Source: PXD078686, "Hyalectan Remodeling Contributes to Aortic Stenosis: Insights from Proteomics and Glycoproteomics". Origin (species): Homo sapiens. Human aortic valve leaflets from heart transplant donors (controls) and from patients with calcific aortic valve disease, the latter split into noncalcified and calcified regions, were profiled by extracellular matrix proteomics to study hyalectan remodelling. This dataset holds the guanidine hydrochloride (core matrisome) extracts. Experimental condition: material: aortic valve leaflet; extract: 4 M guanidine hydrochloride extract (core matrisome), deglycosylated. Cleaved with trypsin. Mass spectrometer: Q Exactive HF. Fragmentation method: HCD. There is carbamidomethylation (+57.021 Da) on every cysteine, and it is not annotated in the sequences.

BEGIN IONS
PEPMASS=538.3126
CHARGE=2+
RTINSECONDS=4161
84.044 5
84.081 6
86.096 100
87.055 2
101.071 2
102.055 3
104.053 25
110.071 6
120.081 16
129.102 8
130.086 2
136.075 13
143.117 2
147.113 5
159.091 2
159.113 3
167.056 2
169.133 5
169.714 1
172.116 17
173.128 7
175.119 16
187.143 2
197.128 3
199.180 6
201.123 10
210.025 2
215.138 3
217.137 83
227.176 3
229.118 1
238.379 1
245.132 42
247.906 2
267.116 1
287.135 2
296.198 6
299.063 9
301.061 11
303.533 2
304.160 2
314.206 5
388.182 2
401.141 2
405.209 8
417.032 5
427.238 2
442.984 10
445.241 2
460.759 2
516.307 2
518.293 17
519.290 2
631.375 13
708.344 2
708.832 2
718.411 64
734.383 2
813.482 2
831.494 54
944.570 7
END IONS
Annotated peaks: [(84.044, "immonium E-H2O"), (86.096, "immonium L/I"), (102.055, "immonium E"), (104.053, "immonium M"), (173.128, "int(IS-CO)"), (175.119, "y1"), (187.143, "int(LT-CO)"), (197.128, "int(LT-H2O)"), (199.180, "int(LI-CO)"), (201.123, "int(IS)"), (215.138, "int(LT)"), (217.137, "a2"), (227.176, "int(LI)"), (245.132, "b2"), (287.135, "y2-NH3"), (296.198, "int(LIS-H2O)"), (304.160, "y2"), (314.206, "int(LIS)"), (388.182, "y3-NH3"), (405.209, "y3"), (427.238, "b4-H2O"), (518.293, "y4"), (631.375, "y5"), (718.411, "y6"), (813.482, "y7-H2O"), (831.494, "y7"), (944.570, "y8")]
Match: MLISILTER - 0.99
Modified residues: none
Calculated mass: 1074.6107 Da
Error: -0.1 ppm
Bond coverage: 8 of 8
Protein match: Annexin A3 (ANXA3, P12429)
Taxon: Homo sapiens
Measured neutral mass: 1074.611 Da